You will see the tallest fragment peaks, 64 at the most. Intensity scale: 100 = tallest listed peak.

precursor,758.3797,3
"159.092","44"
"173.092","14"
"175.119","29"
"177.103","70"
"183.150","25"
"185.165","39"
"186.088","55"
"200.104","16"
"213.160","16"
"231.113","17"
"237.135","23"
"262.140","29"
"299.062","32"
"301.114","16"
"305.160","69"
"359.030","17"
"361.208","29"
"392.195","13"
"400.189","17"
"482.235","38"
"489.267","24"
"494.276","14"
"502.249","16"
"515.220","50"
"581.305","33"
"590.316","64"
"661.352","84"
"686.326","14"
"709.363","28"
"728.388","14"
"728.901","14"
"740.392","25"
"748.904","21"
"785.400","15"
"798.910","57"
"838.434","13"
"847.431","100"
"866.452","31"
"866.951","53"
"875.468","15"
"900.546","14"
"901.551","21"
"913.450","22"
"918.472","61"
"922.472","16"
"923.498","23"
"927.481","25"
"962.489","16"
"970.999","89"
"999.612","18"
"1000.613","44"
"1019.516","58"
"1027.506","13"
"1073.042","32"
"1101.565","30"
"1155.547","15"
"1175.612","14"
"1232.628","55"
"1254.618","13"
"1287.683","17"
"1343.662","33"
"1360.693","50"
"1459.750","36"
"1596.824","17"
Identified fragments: {"262.140": "y2 +DK", "361.208": "y3 +V", "489.267": "y4 +Q", "590.316": "y5 +T", "661.352": "y6 +A", "847.431": "y7 +W", "918.472": "y8 +A", "1019.516": "y9 +T", "1175.612": "y11 +GV", "1232.628": "y12 +G", "1360.693": "y13 +Q", "1459.750": "y14 +V", "1596.824": "y15 +H", "798.910": "y15++", "927.481": "y18++ +SAV", "970.999": "y19++ +S", "1073.042": "y21++ +GF", "186.088": "b3 +GAG", "913.450": "b10", "1155.547": "b13 +QGG", "1254.618": "b14 +V", "1101.565": "y10-NH3", "1343.662": "y13-NH3", "962.489": "y19-NH3++", "173.092": "internal TA", "237.135": "internal VH", "159.092": "Imm-W"}
Top candidate: GAGFSSAVHVQGGVTAWATQVDK
Confidence: 99%
Modifications: none
Formula: C100H153N29O32
Bonds covered: 18 of 22
Organism: Frankia alni

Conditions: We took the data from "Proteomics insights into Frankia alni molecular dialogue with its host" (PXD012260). organism=Frankia alni ACN14a. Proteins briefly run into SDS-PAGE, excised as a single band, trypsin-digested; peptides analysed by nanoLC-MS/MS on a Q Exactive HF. Sample details: strain: ACN14a. Peptides were generated by digestion with trypsin.